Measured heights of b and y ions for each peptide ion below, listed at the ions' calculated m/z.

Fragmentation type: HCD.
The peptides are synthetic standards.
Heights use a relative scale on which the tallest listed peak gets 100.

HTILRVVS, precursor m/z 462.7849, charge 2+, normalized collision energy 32
787.5036 : 100 <y7>; 686.4559 : 67 <y6>; 239.1139 : 32 <b2>; 573.3719 : 20 <y5>
410.2636 : 13 <b7(2+)>; 311.1952 : 9 <b5(2+)>; 360.7294 : 7 <b6(2+)>; 460.2878 : 5 <y4>
106.0499 : 2 <y1>; 205.1183 : 2 <y2>; 621.3831 : 2 <b5>; 720.4515 : 1 <b6>

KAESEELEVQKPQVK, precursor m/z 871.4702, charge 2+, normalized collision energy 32
471.2926 : 100 <y4>; 916.4258 : 29 <b8>; 1015.4942 : 29 <b9>; 955.5571 : 26 <y8>
599.3875 : 24 <y5>; 826.5145 : 24 <y7>; 1143.5529 : 24 <b10>; 1271.6478 : 24 <b11>
787.3832 : 21 <b7>; 807.4227 : 21 <y14(2+)>; 1068.6411 : 18 <y9>; 727.4461 : 16 <y6>
798.4174 : 16 <b14(2+)>; 1197.6837 : 16 <y10>; 1413.7584 : 16 <y12>; 329.1819 : 13 <b3>
674.2991 : 13 <b6>; 246.1812 : 11 <y2>; 545.2566 : 11 <b5>; 771.9041 : 11 <y13(2+)>
1542.8010 : 8 <y13>; 1613.8381 : 8 <y14>; 200.1394 : 5 <b2>; 374.2398 : 5 <y3>
416.2140 : 5 <b4>; 1326.7263 : 5 <y11>; 684.8539 : 3 <b12(2+)>

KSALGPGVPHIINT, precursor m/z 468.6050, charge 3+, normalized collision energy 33
472.7693 : 100 <b10(2+)>; 120.0655 : 70 <y1>; 611.3511 : 63 <b7>; 457.2769 : 50 <b5>
529.3113 : 29 <b11(2+)>; 710.4196 : 24 <b8>; 400.2554 : 12 <b4>; 694.3882 : 12 <y6>
234.1084 : 10 <y2>; 306.1792 : 9 <b7(2+)>; 585.8533 : 9 <b12(2+)>; 944.5312 : 9 <b10>
287.1714 : 6 <b3>; 642.8748 : 5 <b13(2+)>; 216.1343 : 4 <b2>; 277.6685 : 4 <b6(2+)>
404.2398 : 4 <b9(2+)>; 807.4723 : 4 <b9>; 355.7134 : 2 <b8(2+)>; 460.2766 : 2 <y4>
554.3297 : 2 <b6>; 597.3355 : 2 <y5>

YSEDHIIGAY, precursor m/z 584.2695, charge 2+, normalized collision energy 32
182.0812 : 100 <y1>; 632.2311 : 45 <b5>; 745.3151 : 38 <b6>; 915.4207 : 20 <b8>
253.1183 : 16 <y2>; 986.4578 : 16 <b9>; 858.3992 : 14 <b7>; 1004.4683 : 10 <y9>
251.1026 : 6 <b2>; 310.1397 : 5 <y3>; 917.4363 : 4 <y8>; 373.1612 : 2 <b6(2+)>
423.2238 : 2 <y4>; 673.3668 : 2 <y6>; 316.6192 : 1 <b5(2+)>; 458.2140 : 1 <b8(2+)>